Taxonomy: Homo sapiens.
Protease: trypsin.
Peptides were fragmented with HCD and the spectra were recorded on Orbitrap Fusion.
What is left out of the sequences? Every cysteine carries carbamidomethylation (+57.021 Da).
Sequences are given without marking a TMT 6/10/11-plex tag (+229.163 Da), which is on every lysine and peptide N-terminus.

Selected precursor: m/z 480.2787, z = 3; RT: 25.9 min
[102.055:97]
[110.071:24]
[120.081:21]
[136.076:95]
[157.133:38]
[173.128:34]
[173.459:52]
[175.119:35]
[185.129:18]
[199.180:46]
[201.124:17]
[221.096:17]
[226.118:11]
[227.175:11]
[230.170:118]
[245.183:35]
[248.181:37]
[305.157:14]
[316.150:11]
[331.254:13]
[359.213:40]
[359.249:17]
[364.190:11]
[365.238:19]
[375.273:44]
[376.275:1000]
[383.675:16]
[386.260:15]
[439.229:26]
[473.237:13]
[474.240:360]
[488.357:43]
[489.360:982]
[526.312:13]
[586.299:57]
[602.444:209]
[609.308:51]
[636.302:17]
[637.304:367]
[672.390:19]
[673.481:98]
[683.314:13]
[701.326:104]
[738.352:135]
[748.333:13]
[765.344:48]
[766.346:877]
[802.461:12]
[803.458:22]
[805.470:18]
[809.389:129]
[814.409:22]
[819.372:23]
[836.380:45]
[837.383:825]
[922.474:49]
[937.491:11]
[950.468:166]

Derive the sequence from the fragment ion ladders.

Charge 3+ and m/z 480.2787 put the neutral mass of the precursor at 1437.814 Da.

The y ions, taken from the C-terminus, build up from water plus a proton (19.018):
y1 376.275: +357.257 = K(+229.16)
y2 489.360: +113.085 = L/I
y3 602.444: +113.084 = L/I
y4 673.481: +71.037 = A
Interval from the last y ion to the full peptide (MH+): 765.34 = a gap that this step does not resolve

Beginning at a proton (1.007), read the b ions from the N-terminus:
b1 359.213: +358.206 = E with the terminal +229.16
b2 474.240: +115.027 = D
b3 637.304: +163.064 = Y
b4 766.346: +129.042 = E
b5 837.383: +71.037 = A
b6 950.468: +113.085 = L/I
Step from the final b ion to the whole peptide (MH+ - H2O): 470.34 = a gap that may be K(+229.16) + L/I (this step gives no order)

Matched peptide: EDYEALIK. Calculated mass: 1437.812 Da. Caveat: nothing in these steps tells L from I.

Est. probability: 0.95
Ion assignments: 102.055 Imm-E, 136.076 Imm-Y, 157.133 int(AL-CO), 185.129 int(AL), 199.180 int(LI-CO), 227.175 int(LI), 230.170 cleaved tag, 245.183 y2^2, 359.213 b1, 359.249 y1-NH3, 376.275 y1, 474.240 b2, 489.360 y2, 602.444 y3, 609.308 a3, 637.304 b3, 673.481 y4, 738.352 a4, 748.333 b4-H2O, 766.346 b4, 809.389 a5, 819.372 b5-H2O, 837.383 b5, 922.474 a6, 950.468 b6